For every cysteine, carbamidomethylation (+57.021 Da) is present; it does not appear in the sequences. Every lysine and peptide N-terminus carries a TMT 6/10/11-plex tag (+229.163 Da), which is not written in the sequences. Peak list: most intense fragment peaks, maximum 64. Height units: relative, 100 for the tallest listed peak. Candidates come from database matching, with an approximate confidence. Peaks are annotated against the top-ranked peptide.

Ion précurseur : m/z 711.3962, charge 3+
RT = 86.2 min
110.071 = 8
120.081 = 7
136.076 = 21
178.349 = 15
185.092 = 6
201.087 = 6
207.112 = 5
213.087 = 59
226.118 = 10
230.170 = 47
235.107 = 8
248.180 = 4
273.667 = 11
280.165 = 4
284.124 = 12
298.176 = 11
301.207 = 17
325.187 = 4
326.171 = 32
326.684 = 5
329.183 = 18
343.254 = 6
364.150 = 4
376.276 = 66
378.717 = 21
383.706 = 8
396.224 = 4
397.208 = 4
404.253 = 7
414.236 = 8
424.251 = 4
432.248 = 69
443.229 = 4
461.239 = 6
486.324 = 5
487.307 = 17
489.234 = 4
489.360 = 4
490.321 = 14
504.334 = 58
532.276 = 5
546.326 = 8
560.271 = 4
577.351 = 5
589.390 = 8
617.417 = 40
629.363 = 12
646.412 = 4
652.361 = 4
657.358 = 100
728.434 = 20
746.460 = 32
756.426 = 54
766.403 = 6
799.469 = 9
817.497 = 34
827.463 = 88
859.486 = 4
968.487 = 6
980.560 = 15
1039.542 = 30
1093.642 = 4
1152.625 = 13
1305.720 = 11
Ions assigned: y1 +K = 376.276, y2 +Q = 504.334, y3 +L = 617.417, y4 +E = 746.460, y5 +A = 817.497, y6 +Y = 980.560, y7 +L = 1093.642, y9 +PD = 1305.720, b1 +A = 301.207, b2 +M = 432.248, b4 +PQ = 657.358, b5 +V = 756.426, b6 +A = 827.463, b8 +PD = 1039.542, b9 +L = 1152.625, y2-H2O = 486.324, y2-NH3 = 487.307, b2-H2O = 414.236, a2 = 404.253, a4 = 629.363, a5 = 728.434, a6 = 799.469, internal-PD-CO = 185.092, internal-AE = 201.087, internal-YA-CO = 207.112, internal-PD = 213.087, internal-PQ = 226.118, internal-YA = 235.107, internal-APD = 284.124, internal-PQV = 325.187, internal-PDL = 326.171, internal-YAE = 364.150, internal-PQVA = 396.224, internal-APDL = 397.208, internal-PDLY = 489.234, internal-PDLYA = 560.271, Y immonium = 136.076, cleaved tag = 230.170
Top candidate: AMPQVAPDLYAELQK
Probability correct: 99%
Modifications: only the fixed ones
Formula: C91[13C]8H160N20[15N]2O27S
Share of listed intensity explained: 82%
Cleavages seen: 12 of 14
Source protein: Damage-control phosphatase ARMT1 (ARMT1, Q9H993)
Protein positions: 344-358
Species: Homo sapiens
Order not fixed by the main ion series: P3-Q4, P7-D8

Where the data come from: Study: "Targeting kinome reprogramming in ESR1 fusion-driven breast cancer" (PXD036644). Species in the dataset: Homo sapiens and Mus musculus. Cryo-pulverized tumors lysed in 8M urea, LysC/trypsin digested, TMT11 labelled, high-pH RP fractionated (96 to 25 fractions); Fe-NTA phosphopeptide enrichment; Easy-nLC 1200 with Orbitrap Fusion Lumos, HCD. The sample: material: patient-derived xenograft tumor; clinical group: ER-positive breast cancer; fraction: 05. The digesting enzyme was trypsin. The spectra were recorded with HCD fragmentation.